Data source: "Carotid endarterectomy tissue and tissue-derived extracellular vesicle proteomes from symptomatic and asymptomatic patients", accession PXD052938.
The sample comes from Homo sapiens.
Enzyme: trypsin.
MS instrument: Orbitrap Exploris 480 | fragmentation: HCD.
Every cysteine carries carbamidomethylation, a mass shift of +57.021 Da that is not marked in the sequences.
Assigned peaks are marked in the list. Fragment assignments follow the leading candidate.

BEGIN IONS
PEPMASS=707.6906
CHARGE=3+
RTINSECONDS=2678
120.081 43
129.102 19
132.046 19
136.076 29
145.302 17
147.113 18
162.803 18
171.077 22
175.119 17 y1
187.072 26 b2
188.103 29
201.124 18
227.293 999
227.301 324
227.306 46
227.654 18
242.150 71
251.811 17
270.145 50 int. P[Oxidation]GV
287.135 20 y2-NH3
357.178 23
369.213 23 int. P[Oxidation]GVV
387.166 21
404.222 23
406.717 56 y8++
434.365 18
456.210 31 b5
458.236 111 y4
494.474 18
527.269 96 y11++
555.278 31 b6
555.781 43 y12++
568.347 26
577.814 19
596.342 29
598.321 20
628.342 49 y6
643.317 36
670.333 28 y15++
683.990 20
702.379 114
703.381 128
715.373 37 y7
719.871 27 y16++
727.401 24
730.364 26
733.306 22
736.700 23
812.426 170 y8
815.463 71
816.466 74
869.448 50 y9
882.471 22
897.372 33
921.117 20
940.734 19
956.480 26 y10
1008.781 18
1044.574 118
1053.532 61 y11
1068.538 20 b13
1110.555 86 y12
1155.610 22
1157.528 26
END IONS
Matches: {"GEP[Oxidation]GVVGAVGTAGPSGPSGLPGER": 0.70}
Observed mass: 2120.050 Da